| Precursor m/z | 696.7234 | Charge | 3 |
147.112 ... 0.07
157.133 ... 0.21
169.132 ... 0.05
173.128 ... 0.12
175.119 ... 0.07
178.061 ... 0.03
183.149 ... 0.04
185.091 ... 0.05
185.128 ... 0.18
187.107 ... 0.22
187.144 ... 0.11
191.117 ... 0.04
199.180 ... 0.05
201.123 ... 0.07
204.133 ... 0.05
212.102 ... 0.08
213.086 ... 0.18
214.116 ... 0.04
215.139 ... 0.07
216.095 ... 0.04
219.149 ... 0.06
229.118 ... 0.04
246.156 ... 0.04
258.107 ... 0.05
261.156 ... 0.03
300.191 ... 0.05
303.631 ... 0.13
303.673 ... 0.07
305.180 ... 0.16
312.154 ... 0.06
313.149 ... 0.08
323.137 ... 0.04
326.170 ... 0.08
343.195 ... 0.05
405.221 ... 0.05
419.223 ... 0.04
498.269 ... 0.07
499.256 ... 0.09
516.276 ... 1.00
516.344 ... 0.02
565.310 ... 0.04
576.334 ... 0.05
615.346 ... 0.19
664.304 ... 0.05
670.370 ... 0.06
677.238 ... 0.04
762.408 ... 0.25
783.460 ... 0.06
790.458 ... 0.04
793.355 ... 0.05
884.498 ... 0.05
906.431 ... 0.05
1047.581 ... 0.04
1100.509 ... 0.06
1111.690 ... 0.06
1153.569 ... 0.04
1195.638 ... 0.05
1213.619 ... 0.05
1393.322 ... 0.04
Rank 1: LAEGLK(cm)LTLDTIFVPNTGK
Confidence: medium, 70%
Neutral mass: 2087.148 Da
What each peak is: 516.276: y5 | 762.408: y7 | 187.107: y2-NH3 | 157.133: a2 | 615.346: y6 | 185.128: b2 | 305.180: y3 | 187.144: internal-LT-CO | 499.256: y5-NH3 | 313.149: internal-PNT | 212.102: internal-PN | 215.139: internal-LT | 147.112: y1 | 201.123: internal-LD-CO | 498.269: y5-H2O | 670.370: b6 | 783.460: b7 | 204.133: y2 | 884.498: b8 | 258.107: internal-AEG | 300.191: internal-LK(cm) | 1195.638: b11-H2O | 229.118: internal-LD | 419.223: y4 | 216.095: internal-NT | 261.156: internal-IF

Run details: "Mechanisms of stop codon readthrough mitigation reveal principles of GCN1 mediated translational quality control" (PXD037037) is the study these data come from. The study covers Caenorhabditis elegans and Homo sapiens. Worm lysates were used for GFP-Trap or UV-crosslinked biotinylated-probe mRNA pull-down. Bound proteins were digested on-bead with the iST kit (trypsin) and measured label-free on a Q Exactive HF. Peptides were produced with trypsin as the protease. Recorded with HCD fragmentation (instrument: Q Exactive HF).